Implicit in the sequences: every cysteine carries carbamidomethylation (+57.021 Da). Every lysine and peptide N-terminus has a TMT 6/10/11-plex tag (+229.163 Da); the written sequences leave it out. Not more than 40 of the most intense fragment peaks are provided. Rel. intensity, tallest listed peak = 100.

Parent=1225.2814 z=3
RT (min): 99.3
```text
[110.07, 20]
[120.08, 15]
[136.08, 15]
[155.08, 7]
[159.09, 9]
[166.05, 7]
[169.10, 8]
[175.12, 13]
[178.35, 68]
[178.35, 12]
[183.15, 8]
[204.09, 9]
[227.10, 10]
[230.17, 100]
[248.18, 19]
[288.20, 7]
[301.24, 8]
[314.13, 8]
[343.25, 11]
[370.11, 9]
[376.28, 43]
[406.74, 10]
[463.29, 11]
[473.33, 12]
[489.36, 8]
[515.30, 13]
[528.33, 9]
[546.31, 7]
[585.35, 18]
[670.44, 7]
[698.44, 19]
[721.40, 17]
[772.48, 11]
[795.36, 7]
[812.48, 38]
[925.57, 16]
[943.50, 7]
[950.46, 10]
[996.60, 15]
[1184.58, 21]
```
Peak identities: 175.12 = y1, 721.40 = y6, 950.46 = y8, 1184.58 = y10, 528.33 = b4, 585.35 = b5, 698.44 = b6, 812.48 = b7, 925.57 = b8, 996.60 = b9, 670.44 = a6, 110.07 = immonium H, 120.08 = immonium F, 136.08 = immonium Y, 159.09 = immonium W, 230.17 = tag ion
Call: AGGLGINLATADTVIIYDSDWNPHNDIQAFSR
Reliability: 90%
Not ruled out: none
Modifications: only the fixed ones
Molecular formula: C160[13C]4H250N43[15N]O52
Mass error: -4.1 ppm
Explained intensity: 52%
Backbone bonds with an ion: 10 of 31
Residues whose order the peaks leave open: A1-L4, T10-N22, P23-H24, N25-D26, I27-S31

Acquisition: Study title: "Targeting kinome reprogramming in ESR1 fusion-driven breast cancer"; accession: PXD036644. Species listed for the study: Homo sapiens and Mus musculus. Recorded for this sample: material: patient-derived xenograft tumor; clinical group: ER-positive breast cancer; fraction: 04. Enzyme used for proteolysis: trypsin. Which instrument and fragmentation? LTQ Orbitrap and HCD.